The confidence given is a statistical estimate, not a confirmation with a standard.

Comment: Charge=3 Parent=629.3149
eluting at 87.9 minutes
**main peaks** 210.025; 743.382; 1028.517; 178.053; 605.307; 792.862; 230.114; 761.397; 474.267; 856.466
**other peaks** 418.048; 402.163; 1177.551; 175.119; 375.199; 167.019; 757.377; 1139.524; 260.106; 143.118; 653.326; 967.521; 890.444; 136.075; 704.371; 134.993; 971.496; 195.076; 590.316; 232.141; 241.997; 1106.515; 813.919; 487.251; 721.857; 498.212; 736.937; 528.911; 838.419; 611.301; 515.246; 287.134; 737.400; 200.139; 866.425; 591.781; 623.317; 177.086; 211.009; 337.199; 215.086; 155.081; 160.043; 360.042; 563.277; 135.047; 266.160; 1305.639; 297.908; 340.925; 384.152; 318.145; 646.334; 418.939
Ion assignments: 175.119: y1 +R, 375.199: y3 +AE, 474.267: y4 +V, 605.307: y5 +M, 704.371: y6 +V, 761.397: y7 +G, 890.444: y8 +E, 1106.515: y10 +SE, 1177.551: y11 +A, 1305.639: y12 +K, 653.326: y12²⁺, 721.857: y13²⁺ +H, 757.377: y14²⁺ +A, 813.919: y15²⁺ +L, 260.106: b3 +GAM, 563.277: b11²⁺, 591.781: b12²⁺ +G, 287.134: y2-NH3, 743.382: y7-H2O, 337.199: int AHK
Putative peptide: GAMLAHKASEEGVMVAER
Confidence: 0.99
Alternative assignments: nothing close
Mods: none; Chemical formula: C78H132N24O26S2; Error: +2.3 ppm; Explained intensity: 38%; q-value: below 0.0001; Protein's organism: Pseudomonas aeruginosa; Neutral mass: 1884.923 Da; Order not fixed by the main ion series: G1-M3, S9-E10, A16-E17

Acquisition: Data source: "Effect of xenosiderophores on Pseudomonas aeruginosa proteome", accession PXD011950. Taxonomy: Pseudomonas aeruginosa PAO1. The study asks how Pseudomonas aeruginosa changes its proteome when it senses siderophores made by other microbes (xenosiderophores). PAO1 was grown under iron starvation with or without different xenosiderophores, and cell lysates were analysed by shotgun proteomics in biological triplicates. Digestion: trypsin. Acquisition instrument: Q Exactive.